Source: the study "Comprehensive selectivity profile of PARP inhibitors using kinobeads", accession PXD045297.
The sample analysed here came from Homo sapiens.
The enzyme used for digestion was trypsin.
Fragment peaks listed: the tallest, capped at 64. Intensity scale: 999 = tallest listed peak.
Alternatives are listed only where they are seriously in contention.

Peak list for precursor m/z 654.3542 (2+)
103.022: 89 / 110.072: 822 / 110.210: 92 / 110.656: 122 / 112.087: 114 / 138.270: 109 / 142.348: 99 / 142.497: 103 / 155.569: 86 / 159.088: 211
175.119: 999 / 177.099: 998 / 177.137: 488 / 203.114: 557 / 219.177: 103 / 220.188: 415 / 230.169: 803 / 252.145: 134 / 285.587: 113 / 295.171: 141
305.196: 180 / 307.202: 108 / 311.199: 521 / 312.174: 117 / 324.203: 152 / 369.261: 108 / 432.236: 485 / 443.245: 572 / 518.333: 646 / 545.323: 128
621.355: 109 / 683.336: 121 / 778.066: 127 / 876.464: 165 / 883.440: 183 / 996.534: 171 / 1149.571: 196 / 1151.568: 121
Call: [+229.1629]-SDGGHTVLHR (confidence 0.99)
Matched intensity: 37%
Protein match: Serine/threonine-protein kinase Nek2 (NEK2, P51955)
Species: Homo sapiens
Order not shown by the fragments: S1-D2, G3-H5, T6-V7
Fragment assignments: 175.119 is y1, 110.072 is imm. H, 230.169 is whole tag, 432.236 is b2, 883.440 is b7, 996.534 is b8, 876.464 is y8, 683.336 is b5, 312.174 is y2, 112.087 is imm. R-NH3